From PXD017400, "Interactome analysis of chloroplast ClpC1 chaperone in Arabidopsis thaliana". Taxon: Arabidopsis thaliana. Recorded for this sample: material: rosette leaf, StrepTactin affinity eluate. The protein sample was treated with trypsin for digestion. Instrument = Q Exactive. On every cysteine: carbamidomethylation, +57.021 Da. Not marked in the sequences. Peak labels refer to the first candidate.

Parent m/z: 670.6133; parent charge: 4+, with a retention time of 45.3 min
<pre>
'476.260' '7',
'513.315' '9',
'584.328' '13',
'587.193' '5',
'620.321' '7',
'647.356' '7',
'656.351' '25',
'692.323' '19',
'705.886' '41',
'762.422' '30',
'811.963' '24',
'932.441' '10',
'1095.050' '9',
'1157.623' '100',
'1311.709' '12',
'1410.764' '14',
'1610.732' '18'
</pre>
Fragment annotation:
513.315	b4
584.328	b10++
656.351	b12++
1410.764	b13
705.886	b13++
762.422	b14++
811.963	b15++
1157.623	b21++
Proposed peptides:
  LRKDPLESIDSGVLVSEKFAEIFS (0.90)
PTMs: none; Precursor error: +2.8 ppm; Intensity explained: 73%